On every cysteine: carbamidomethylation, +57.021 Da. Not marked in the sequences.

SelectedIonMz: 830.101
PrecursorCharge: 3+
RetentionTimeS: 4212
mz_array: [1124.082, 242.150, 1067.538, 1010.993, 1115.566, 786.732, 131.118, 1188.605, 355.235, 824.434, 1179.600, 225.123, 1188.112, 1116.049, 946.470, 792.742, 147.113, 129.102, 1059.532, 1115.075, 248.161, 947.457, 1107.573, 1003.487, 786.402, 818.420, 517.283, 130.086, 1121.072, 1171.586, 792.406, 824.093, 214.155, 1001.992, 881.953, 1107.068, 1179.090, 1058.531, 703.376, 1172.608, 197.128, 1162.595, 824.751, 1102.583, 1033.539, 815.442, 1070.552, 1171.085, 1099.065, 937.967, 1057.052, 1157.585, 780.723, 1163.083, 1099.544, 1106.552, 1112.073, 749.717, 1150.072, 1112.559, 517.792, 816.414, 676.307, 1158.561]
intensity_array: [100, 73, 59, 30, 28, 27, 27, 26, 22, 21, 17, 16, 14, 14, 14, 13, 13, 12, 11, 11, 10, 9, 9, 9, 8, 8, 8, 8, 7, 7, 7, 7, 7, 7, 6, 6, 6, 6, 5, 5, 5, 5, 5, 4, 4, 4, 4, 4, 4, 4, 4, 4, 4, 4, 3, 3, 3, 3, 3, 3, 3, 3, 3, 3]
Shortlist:
#1 IQLLEEDLERSEERLNTATTK, almost certain
PTMs: none
Elemental formula: C104H178N30O40
Backbone bonds with an ion: 13 of 20
Observed mass: 2487.281 Da
Identified fragments:
mz,ion
129.102,y1-H2O
130.086,y1-NH3
147.113,y1
214.155,a2
225.123,b2-NH3
242.150,b2
248.161,y2
355.235,b3
517.283,y9++
703.376,y12++
749.717,y19+++
792.406,y20+++
792.742,y20+++ isotope
815.442,y14-H2O++
824.093,prec-H2O+++
824.434,y14++
881.953,y15++
937.967,y16-NH3++
946.470,y16++
1001.992,y17-H2O++
1010.993,y17++
1058.531,y18-H2O++
1067.538,y18++
1070.552,b18++
1112.073,b19-H2O++
1112.559,b19-NH3++
1115.075,y19-H2O++
1115.566,y19-NH3++
1121.072,b19++
1124.082,y19++
1162.595,y10
1163.083,b20-NH3++
1171.586,b20++
1179.090,y20-H2O++
1179.600,y20-NH3++
1188.112,y20++
1188.605,y20++ isotope

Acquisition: The proteins had been digested by trypsin. Which instrument? Q Exactive HF.